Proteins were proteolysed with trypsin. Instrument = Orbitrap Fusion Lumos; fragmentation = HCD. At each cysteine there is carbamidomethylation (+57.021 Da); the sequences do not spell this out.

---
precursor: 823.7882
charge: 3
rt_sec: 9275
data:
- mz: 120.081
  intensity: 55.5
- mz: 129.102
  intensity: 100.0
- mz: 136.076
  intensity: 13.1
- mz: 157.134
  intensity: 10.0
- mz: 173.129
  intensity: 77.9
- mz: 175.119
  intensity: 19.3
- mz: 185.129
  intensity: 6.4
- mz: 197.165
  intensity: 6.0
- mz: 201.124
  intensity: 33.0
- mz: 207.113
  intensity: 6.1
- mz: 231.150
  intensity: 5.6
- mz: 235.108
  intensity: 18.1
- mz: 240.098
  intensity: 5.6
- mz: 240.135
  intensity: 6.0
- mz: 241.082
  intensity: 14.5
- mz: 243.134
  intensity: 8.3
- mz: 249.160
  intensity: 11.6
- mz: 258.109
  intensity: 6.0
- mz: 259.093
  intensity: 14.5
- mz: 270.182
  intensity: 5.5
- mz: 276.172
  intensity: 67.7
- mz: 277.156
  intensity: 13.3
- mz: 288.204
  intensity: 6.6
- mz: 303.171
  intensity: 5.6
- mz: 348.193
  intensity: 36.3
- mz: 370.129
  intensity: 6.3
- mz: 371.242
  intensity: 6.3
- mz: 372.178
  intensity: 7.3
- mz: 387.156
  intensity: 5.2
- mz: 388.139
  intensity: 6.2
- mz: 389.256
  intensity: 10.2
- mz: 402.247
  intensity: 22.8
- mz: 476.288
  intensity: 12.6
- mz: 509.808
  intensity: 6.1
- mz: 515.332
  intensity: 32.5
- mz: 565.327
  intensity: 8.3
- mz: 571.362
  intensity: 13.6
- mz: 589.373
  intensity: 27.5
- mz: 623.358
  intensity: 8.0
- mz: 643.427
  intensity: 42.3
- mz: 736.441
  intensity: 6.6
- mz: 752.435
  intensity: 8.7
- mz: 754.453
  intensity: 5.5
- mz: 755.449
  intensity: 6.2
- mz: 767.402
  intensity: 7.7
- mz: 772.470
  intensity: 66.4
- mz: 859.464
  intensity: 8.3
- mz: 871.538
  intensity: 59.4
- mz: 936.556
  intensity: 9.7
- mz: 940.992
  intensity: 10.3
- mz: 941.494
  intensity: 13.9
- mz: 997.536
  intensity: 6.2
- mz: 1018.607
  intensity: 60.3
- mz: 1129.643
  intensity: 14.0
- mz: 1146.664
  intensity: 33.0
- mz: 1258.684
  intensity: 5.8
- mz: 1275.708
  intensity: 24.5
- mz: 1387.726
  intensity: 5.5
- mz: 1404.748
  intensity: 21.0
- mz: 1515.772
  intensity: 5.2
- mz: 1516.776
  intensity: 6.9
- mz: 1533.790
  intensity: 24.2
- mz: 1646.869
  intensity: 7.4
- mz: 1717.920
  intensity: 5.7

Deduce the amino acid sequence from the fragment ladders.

Given a precursor m/z of 823.7882 and a charge of 3+, the neutral mass equals 2468.343 Da.

y ions in order from the C-terminus, measured from water plus a proton (19.018):
y1 175.119: +156.101 = R
y2 288.204: +113.085 = L/I
y3 402.247: +114.043 = N
y4 515.332: +113.085 = L/I
y5 643.427: +128.095 = K
y6 772.470: +129.043 = E
y7 871.538: +99.068 = V
y8 1018.607: +147.069 = F
y9 1146.664: +128.057 = Q
y10 1275.708: +129.044 = E
y11 1404.748: +129.040 = E
y12 1533.790: +129.042 = E
y13 1646.869: +113.079 = L/I
y14 1717.920: +71.051 = A
From the end of the y ladder to the whole peptide (MH+): 751.43 = unidentified residues

b fragments, read from the N-terminus, starting with one proton (1.007):
b2 201.124: +200.117 = a gap consistent with L/I + S, or T + V
b3 348.193: +147.069 = F
b4 476.288: +128.095 = K
b5 589.373: +113.085 = L/I
b6 752.435: +163.062 = Y
b8 936.556: +184.121 = a gap consistent with A + L/I

These singly charged ions give only part of the sequence: [200.117]FKLYALEEEQFVEKLNLR. L = Leu or Ile.

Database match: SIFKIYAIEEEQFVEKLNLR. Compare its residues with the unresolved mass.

200.117: SI, 200.116 by calculation
The whole peptide comes to 2468.332 Da, against 2468.343 measured.

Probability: 99%
Fragment matches: 120.081 -> imm. F, 136.076 -> imm. Y, 157.134 -> int. AI-CO, 173.129 -> a2, 175.119 -> y1, 185.129 -> int. AI, 201.124 -> b2, 207.113 -> int. YA-CO, 235.108 -> int. YA, 240.098 -> int. EQ-H2O, 241.082 -> int. EE-H2O, 243.134 -> int. IE, 249.160 -> int. IY-CO, 258.109 -> int. EQ, 259.093 -> int. EE, 276.172 -> int. FK, 277.156 -> int. IY, 288.204 -> y2, 348.193 -> b3, 372.178 -> int. IEE, 388.139 -> int. EEE, 389.256 -> int. IFK, 402.247 -> y3, 476.288 -> b4, 509.808 -> y8 2+, 515.332 -> y4, 565.327 -> y9-NH3 2+, 571.362 -> b5-H2O, 589.373 -> b5, 643.427 -> y5, 752.435 -> b6, 754.453 -> y6-H2O, 755.449 -> y6-NH3, 767.402 -> y12 2+, 772.470 -> y6, 859.464 -> y14 2+, 871.538 -> y7, 936.556 -> b8, 940.992 -> y15 2+, 941.494 -> y15 2+ isotope, 997.536 -> y16 2+, 1018.607 -> y8, 1129.643 -> y9-NH3, 1146.664 -> y9, 1258.684 -> y10-NH3, 1275.708 -> y10, 1387.726 -> y11-NH3, 1404.748 -> y11, 1515.772 -> y12-H2O, 1516.776 -> y12-NH3, 1533.790 -> y12, 1646.869 -> y13, 1717.920 -> y14